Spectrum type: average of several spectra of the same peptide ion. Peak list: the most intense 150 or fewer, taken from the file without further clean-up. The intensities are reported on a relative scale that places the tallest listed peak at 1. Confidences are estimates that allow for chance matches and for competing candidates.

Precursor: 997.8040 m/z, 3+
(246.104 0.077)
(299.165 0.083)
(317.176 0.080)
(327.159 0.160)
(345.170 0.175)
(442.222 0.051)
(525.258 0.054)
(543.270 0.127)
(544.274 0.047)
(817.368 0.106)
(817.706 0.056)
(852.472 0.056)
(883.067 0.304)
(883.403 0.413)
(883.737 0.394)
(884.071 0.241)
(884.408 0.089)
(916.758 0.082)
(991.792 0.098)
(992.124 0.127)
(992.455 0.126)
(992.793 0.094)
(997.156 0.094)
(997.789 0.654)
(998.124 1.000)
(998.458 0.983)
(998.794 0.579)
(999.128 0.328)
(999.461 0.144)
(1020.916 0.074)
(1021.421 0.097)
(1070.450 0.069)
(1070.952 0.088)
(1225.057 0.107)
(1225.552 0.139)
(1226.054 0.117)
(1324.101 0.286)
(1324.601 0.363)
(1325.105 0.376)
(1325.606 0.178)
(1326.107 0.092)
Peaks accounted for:
1020.916,y18^2
1070.450,y19^2
1225.057,y22^2
1324.101,y24^2
246.104,b3
345.170,b4
442.222,b5
543.270,b6
852.472,b9
327.159,b4-H2O
525.258,b6-H2O
317.176,a4
991.792,p-H2O^3
997.789,p^3
544.274,b6+i
992.124,p-H2O^3+i
992.455,p-H2O^3+2i
992.793,p-H2O^3+3i
998.124,p^3+i
998.458,p^3+2i
998.794,p^3+3i
1021.421,y18^2+i
1070.952,y19^2+i
1225.552,y22^2+i
1226.054,y22^2+2i
1324.601,y24^2+i
1325.105,y24^2+2i
1325.606,y24^2+3i
Suggested sequence: SGTVPTPLVVGFGAAC(+57.02)EIAAQEMDYDHR
P(correct): 60%
Other possibilities: -

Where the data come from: Sample from Zea mays. MS2 fragmentation method: CID.